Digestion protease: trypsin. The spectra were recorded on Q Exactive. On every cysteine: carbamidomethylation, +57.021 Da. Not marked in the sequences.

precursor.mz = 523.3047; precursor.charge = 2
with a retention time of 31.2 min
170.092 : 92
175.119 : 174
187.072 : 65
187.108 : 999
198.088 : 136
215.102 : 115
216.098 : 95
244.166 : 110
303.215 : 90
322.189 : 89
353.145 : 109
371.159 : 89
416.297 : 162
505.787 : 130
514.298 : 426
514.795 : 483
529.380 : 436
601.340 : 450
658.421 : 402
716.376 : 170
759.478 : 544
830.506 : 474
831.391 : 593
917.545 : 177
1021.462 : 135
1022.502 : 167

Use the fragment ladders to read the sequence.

The precursor ion at m/z 523.3047 carries charge 2+, so its neutral mass is 1044.595 Da.

y ions in order from the C-terminus, measured from water plus a proton (19.018):
y2 303.215: +284.197 = a mass that would fit K + R
y3 416.297: +113.082 = L/I
y4 529.380: +113.083 = L/I
y5 658.421: +129.041 = E
y6 759.478: +101.057 = T
y7 830.506: +71.028 = A
y8 917.545: +87.039 = S
Step from the last y ion to MH+: 128.06 = Q

Together the steps give QSATELL{284.197}, with each open stretch written as its mass. L stands for leucine or isoleucine, which have the same mass.

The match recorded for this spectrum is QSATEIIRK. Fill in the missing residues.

- RK: calculated 284.196, observed 284.197
Whole peptide: calculated 1044.593 Da, measured 1044.595.

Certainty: 99%
Ion assignments:
198.088 b(2)-H2O+
216.098 b(2)+
303.215 y(2)+
371.159 b(4)-NH3+
416.297 y(3)+
514.298 p-H2O++
514.795 p-NH3++
529.380 y(4)+
658.421 y(5)+
759.478 y(6)+
830.506 y(7)+
917.545 y(8)+